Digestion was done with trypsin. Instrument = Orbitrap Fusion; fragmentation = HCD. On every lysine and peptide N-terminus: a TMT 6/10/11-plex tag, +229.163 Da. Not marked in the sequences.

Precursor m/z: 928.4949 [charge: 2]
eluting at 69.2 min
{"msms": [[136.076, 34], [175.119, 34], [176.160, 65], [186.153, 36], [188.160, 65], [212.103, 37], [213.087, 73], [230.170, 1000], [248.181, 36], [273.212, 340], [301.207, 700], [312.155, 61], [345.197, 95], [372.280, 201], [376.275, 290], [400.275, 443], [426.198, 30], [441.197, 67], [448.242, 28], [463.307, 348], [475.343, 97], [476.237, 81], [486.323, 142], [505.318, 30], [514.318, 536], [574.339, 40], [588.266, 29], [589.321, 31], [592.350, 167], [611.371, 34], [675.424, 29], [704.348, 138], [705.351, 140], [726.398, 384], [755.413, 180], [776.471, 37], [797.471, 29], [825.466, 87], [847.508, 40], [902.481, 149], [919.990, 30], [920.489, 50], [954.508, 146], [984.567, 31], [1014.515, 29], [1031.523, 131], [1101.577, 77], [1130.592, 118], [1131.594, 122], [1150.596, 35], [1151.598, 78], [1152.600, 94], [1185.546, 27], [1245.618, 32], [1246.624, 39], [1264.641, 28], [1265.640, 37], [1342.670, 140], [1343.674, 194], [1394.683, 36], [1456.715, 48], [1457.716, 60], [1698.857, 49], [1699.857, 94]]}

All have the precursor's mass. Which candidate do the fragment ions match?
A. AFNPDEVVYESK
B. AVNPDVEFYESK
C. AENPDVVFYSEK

B
The matched b and y ions number 7 for A, 19 for B and 9 for C.

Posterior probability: 0.99
Fragment ions: y1 376.275, y2 463.307, y3 592.350, y4 755.413, y5 902.481, y6 1031.523, y7 1130.592, y8 1245.618, y9 1342.670, y10 1456.715, b1 301.207, b2 400.275, b3 514.318, b4 611.371, b5 726.398, b6 825.466, b7 954.508, b8 1101.577, b9 1264.641, y3-H2O 574.339, b9-H2O 1246.624, a1 273.212, a2 372.280, a3 486.323, a6 797.471, precursor-NH3++ 919.990, int NP 212.103, int PD 213.087, int PDV 312.155, int VNPD 426.198, int PDVE 441.197, int PDVEF 588.266, Y immonium 136.076, intact tag 230.170, precursor-NH3++ isotope 920.489, y7 isotope 1131.594, b9 isotope 1265.640, y9 isotope 1343.674, y10 isotope 1457.716